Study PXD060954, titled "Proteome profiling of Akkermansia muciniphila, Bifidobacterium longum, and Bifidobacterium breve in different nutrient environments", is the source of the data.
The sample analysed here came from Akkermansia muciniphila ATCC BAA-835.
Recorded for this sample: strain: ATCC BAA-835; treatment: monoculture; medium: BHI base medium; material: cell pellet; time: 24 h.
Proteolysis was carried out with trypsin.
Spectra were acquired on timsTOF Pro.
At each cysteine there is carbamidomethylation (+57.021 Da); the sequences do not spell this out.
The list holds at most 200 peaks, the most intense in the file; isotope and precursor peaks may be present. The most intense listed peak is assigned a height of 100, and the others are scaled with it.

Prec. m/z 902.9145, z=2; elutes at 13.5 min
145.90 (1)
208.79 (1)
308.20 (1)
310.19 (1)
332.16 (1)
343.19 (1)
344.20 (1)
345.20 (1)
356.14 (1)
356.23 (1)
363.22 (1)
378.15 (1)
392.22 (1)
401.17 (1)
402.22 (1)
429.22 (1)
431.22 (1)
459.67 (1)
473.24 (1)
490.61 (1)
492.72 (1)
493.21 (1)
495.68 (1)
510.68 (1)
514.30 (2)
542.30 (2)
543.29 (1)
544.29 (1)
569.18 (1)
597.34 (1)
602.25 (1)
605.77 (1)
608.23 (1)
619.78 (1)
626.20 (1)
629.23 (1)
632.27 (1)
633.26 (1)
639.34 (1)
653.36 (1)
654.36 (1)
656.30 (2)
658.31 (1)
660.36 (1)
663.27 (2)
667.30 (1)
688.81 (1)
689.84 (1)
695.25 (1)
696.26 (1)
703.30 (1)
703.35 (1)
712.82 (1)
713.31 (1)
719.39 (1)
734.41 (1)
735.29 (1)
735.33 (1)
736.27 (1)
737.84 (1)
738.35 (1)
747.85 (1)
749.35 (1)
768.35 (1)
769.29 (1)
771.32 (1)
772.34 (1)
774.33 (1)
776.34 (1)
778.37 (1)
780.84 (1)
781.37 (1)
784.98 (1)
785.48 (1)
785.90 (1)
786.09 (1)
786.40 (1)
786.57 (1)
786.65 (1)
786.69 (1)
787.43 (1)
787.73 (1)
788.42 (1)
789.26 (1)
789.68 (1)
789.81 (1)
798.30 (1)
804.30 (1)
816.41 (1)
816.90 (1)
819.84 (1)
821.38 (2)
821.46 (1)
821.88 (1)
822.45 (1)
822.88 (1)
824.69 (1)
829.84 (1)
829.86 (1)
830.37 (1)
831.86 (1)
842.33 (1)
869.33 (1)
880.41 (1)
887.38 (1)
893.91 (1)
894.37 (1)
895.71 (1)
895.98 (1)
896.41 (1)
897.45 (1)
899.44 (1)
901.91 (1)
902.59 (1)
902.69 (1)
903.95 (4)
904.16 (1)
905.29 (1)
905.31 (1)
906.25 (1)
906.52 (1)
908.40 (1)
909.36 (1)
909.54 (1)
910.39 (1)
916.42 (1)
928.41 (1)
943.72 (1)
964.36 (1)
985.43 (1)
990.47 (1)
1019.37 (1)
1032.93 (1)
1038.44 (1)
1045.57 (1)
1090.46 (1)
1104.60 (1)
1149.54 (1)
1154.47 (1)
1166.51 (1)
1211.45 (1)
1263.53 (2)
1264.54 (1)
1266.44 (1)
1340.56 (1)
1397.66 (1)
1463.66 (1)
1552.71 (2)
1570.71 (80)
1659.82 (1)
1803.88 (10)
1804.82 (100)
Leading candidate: YAPPIPEEHDSYCVK (very likely)
Molecular formula: C81H117N19O26S | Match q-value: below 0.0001 | Species: Akkermansia muciniphila | Measured neutral mass: 1803.814 Da | Residues the ladder does not order: S11-V14
Peaks accounted for: 308.20 internal-PPI, 332.16 b3, 356.14 internal-PEE, 429.22 b4, 493.21 internal-PEEH, 514.30 a5, 542.30 b5, 608.23 internal-PEEHD, 632.27 y10^2+, 639.34 b6, 656.30 y5, 688.81 y11^2+, 771.32 y6, 821.38 y14^2+, 821.88 y14^2+ M+1, 829.86 b14^2+, 830.37 b14^2+ M+1, 893.91 p-H2O^2+, 897.45 b8, 908.40 y7, 1149.54 b10, 1263.53 y10, 1264.54 y10 M+1, 1552.71 y13-H2O, 1570.71 y13, 1804.82 p